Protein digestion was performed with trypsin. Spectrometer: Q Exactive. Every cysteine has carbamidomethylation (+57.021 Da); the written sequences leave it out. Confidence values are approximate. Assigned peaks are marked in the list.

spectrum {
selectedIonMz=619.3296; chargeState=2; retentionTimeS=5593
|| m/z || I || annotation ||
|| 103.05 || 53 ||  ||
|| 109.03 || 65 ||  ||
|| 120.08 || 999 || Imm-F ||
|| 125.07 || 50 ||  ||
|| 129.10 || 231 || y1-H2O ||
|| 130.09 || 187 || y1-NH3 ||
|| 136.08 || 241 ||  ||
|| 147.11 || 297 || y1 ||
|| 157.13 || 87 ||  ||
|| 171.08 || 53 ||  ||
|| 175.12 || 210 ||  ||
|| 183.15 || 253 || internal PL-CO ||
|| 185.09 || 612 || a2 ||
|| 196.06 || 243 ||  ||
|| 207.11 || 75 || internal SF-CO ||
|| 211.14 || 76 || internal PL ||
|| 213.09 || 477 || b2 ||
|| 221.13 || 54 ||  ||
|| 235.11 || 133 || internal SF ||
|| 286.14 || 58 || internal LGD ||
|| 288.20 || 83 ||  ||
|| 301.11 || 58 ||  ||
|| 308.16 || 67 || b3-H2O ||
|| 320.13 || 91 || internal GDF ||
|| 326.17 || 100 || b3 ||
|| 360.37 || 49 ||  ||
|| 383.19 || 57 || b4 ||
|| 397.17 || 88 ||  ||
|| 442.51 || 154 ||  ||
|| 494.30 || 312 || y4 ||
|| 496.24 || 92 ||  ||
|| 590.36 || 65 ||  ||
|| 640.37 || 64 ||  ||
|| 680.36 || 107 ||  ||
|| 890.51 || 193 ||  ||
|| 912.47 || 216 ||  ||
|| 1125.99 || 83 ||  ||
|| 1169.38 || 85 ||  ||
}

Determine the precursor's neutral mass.
That works out to 1236.645 Da: (m/z − 1.00728) × 2.

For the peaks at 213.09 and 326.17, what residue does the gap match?
The distance between the peaks is 113.08, which fits the residue mass of leucine or isoleucine (L/I), 113.08.

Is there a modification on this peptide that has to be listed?
No modifications to list.

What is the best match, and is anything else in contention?
DPLGDFVSFLK
Confidence in the match: high